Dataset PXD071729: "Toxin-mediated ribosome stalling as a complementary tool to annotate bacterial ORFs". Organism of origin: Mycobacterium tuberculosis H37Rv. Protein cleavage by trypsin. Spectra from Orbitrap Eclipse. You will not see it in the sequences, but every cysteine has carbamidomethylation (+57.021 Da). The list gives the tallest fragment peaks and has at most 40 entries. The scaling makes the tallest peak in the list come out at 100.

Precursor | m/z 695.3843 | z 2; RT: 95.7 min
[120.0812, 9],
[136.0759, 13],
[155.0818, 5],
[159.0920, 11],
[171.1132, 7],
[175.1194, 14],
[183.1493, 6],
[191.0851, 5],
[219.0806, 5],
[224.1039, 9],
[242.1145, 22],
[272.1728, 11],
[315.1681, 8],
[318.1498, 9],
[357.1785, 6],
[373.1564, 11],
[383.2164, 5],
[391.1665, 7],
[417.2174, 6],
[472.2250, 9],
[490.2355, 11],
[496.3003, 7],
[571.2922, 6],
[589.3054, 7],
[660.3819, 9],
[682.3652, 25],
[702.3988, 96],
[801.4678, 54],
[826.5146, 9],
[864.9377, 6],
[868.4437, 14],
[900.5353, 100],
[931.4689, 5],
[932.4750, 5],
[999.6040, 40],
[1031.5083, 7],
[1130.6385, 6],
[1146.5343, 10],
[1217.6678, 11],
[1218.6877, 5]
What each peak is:
ion	m/z
y1	175.12
y6	702.40
y7	801.47
y8	900.54
y9	999.60
y10	1130.64
y11	1217.67
b4	391.17
b5	490.24
b6	589.31
b2-H2O	155.08
b3-H2O	242.11
b4-H2O	373.16
b5-H2O	472.23
b6-H2O	571.29
internal SM-CO	191.09
internal SM	219.08
internal SMV	318.15
internal SMVV	417.22
Matches:
1. ATSMVVVPVMLSR (firm, 99%)
Molecular formula: C60H108N16O17S2; Error: +1.5 ppm; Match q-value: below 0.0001; Neutral mass: 1388.754 Da
Further peaks fit a co-eluting peptide: IGADPLGGASVDYWGEIAHR, 3+, precursor 695.35. Ions: b2 171.11, b4 357.18, y3 383.22, y4 496.30, y6 682.37, y7 868.44, y8 1031.51, y9 1146.53